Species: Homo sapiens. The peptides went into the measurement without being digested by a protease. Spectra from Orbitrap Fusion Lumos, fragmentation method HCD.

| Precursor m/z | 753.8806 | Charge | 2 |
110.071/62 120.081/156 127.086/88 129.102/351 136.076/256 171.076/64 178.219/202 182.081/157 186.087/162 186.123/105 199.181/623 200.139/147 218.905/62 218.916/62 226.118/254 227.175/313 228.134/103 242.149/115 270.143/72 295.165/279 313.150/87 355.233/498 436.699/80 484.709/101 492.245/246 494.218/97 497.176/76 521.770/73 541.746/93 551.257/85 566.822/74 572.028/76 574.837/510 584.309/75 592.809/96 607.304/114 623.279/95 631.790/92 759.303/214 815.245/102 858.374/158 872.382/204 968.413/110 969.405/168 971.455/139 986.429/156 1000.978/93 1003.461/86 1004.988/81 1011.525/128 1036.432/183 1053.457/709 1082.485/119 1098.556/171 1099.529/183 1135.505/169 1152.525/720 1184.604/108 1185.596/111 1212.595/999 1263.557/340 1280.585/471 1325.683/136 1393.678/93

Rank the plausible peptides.
ILQVGNRDDSNLY
Match confidence: near certain, 99%
Lower-ranked matches: none

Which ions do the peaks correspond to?
immonium Y at 136.076, y1 at 182.081, a2 at 199.181, int QV-28 at 200.139, b2 at 227.175, int QV at 228.134, int LQ at 242.149, y2 at 295.165, b3 at 355.233, y11-18^2 at 631.790, b9 at 1011.525, y9-17 at 1036.432, y9 at 1053.457, b10 at 1098.556, y10-17 at 1135.505, y10 at 1152.525, a11 at 1184.604, b11 at 1212.595, y11-17 at 1263.557, y11 at 1280.585, b12 at 1325.683, y12 at 1393.678

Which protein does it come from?
C-1-tetrahydrofolate synthase, cytoplasmic (MTHFD1, P11586), residues 40 to 52.

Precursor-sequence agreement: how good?
Calculated m/z: 753.8810; error: -0.5 ppm.